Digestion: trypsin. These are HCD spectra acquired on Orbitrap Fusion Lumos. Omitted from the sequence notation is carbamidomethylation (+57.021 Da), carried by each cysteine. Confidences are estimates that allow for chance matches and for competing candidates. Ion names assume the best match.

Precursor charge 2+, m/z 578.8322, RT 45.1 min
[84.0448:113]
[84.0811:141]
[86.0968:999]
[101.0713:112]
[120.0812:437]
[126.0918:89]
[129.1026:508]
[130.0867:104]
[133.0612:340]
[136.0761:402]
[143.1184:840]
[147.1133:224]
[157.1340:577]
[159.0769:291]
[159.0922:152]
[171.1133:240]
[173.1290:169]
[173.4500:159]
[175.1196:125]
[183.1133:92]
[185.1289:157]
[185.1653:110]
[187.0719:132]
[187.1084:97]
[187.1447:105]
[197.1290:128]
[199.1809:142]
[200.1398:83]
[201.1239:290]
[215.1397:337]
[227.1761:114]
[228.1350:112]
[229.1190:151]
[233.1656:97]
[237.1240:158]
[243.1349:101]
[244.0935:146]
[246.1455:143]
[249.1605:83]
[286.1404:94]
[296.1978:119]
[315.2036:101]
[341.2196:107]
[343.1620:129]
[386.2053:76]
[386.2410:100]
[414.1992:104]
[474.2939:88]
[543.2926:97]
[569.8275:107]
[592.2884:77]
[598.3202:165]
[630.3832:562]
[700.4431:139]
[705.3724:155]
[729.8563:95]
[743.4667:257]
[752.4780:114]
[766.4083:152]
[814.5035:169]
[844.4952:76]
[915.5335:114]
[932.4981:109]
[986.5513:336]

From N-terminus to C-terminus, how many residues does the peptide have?
Residue count: 12.

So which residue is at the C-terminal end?
Lysine, written K.

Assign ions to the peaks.
y1 +K at 147.11, y4 +EVV at 474.29, y6 +GV at 630.38, y7 +I at 743.47, y8 +A at 814.50, y10 +GD at 986.55, b2 +GL at 171.11, b3 +G at 228.14, b4 +D at 343.16, b5 +A at 414.20, y1-H2O at 129.10, y1-NH3 at 130.09, a2 at 143.12, a3 at 200.14, a5 at 386.21, prec-H2O++ at 569.83, internal GDA at 244.09, internal LGD at 286.14, internal AIGV at 341.22, imm E-H2O at 84.04, imm K-NH3 at 84.08, imm L/I at 86.10

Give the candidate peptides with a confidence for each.
GLGDAIGVEVVK
Estimated probability: 99%